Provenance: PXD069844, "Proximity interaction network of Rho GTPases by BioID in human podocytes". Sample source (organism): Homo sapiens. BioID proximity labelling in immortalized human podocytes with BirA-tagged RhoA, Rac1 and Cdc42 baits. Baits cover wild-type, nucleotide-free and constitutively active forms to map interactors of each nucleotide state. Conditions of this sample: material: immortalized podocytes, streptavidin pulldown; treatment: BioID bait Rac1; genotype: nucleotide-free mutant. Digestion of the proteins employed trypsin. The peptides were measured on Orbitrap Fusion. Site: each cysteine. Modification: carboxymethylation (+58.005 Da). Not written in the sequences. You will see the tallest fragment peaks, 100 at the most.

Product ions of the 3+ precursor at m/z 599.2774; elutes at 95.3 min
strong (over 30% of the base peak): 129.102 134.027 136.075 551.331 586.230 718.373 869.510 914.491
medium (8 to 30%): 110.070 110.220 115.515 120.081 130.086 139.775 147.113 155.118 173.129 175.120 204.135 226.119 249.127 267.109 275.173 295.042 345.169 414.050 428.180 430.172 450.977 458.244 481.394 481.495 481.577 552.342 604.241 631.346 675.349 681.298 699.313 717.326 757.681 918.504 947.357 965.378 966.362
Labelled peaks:
147.113: y1
204.135: y2
275.173: y3
631.346: y6
718.373: y7
918.504: y9
267.109: b2
430.172: b3
604.241: b5
717.326: b6
965.378: b8
129.102: y1-18
130.086: y1-17
586.230: b5-18
699.313: b6-18
947.357: b8-18
110.070: imm. H
136.075: imm. Y
Top candidate: EHYSSLCSLSDQLAGK
ID confidence: secure, 99%
PTMs: only the fixed ones; Elemental formula: C75H118N20O29S; Share of listed intensity explained: 49%; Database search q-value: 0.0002; Source protein: Metalloreductase STEAP3 (STEAP3, Q658P3); Neutral mass: 1794.810 Da